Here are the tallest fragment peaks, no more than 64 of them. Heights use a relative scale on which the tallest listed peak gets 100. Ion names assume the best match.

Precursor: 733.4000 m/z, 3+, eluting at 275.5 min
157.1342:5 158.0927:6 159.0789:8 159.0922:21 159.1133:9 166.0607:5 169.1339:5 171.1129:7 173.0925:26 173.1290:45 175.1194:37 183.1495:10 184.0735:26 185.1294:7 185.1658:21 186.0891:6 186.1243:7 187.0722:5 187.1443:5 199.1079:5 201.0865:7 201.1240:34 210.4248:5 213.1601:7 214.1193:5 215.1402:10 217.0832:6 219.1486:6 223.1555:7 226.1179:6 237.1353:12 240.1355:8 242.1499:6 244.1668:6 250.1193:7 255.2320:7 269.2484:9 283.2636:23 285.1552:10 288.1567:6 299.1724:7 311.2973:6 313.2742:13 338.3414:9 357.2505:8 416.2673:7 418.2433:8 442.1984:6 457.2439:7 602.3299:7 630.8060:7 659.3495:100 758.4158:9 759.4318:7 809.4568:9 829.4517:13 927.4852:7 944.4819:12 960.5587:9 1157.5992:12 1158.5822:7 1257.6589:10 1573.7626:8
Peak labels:
  158.0927 y1-NH3
  159.0922 imm W
  173.0925 b2
  175.1194 y1
  214.1193 internal VGG
  242.1499 internal ALG
  244.1668 a3
  285.1552 internal AVN
  299.1724 internal NAL
  416.2673 y4
  457.2439 b5
  602.3299 y6
  659.3495 y7
  758.4158 y8
  829.4517 y9
  944.4819 y10
  1157.5992 y12
Top hit: TAVNALWGKVNVDAVGGEALGR as its M+1 isotope
Confidence: fairly high, 90%
Other possibilities: none in contention
Calculated mass: 2196.1651 Da
Bond coverage: 10 of 21
From protein: Hemoglobin subunit delta (HBD, P02042)
Protein's organism: Homo sapiens
Order taken from the database: T1-A2, V3-A5, L6-V10, N11-V12, G17-E18, A19-G21

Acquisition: Source organism: Homo sapiens. The sample: material: colon mucosa biopsy (sigmoid); clinical group: ulcerative colitis (non-inflamed tissue); method: nanoLC C18, Q Exactive Plus, positive DDA, label-free. The digestion used trypsin. Fragmented using HCD.